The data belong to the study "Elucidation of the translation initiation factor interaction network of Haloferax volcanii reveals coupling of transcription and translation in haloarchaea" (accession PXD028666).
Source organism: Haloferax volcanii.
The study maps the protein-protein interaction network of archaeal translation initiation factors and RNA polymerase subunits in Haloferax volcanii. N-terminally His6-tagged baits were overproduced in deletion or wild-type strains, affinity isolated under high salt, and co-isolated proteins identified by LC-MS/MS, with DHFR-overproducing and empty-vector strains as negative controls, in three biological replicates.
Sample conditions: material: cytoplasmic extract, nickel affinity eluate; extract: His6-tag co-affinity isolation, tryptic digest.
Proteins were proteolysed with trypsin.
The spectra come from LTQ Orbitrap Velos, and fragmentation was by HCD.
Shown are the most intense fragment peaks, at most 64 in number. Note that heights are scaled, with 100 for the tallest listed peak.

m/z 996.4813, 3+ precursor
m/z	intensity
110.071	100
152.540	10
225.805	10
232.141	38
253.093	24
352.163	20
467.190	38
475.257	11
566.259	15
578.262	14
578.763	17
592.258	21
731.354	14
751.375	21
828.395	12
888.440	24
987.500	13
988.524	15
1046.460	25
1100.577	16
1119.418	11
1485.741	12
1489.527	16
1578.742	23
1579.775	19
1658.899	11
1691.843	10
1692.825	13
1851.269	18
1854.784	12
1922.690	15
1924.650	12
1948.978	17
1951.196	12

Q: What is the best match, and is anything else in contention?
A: DVHDVHDDLHLLAEYDIVHFEKDGR - 99%

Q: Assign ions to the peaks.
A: 110.071 H immonium; 232.141 y(2); 253.093 int(HD); 352.163 b(3); 467.190 b(4); 475.257 y(4); 566.259 b(5); 592.258 b(10)++; 751.375 y(6); 888.440 y(7); 987.500 y(8); 1046.460 b(9); 1100.577 y(9); 1578.742 y(13); 1691.843 y(14)

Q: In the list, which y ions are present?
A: y2, y4, y6, y7, y8, y9, y13 and y14.